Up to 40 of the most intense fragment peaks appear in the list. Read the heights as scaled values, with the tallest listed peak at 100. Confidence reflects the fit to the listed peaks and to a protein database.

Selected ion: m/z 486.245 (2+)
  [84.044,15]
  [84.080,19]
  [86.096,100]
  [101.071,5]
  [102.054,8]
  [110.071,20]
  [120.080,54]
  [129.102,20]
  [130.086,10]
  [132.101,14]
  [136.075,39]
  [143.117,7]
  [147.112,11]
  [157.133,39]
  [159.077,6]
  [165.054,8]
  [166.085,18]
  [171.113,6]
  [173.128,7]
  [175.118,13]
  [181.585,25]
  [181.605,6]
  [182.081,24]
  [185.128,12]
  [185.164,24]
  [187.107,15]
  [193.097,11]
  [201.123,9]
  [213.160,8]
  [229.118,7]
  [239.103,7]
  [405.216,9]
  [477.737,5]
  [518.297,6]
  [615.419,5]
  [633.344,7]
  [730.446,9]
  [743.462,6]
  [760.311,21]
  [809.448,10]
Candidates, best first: {"AIGYLNTGY": 0.80, "anything else": 0.20}
Identified fragments: 182.081: y1, 239.103: y2, 185.128: b2, 405.216: b4, 518.297: b5, 157.133: a2, 477.737: precursor-NH3^2, 86.096: imm L/I, 136.075: imm Y

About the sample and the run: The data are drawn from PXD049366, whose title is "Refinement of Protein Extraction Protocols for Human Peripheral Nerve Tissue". The origin of the sample is Homo sapiens. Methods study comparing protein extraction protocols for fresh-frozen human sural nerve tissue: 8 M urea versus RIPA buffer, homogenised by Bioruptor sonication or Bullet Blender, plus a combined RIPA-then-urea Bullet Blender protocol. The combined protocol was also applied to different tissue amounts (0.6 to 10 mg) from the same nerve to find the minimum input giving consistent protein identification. Experimental condition: material: sural nerve tissue, fresh frozen; extract: RIPA buffer then 8 M urea, Bullet Blender; dose: 10000 µg tissue. The proteins were cleaved with trypsin. The spectra come from Orbitrap Eclipse, and fragmentation was by HCD.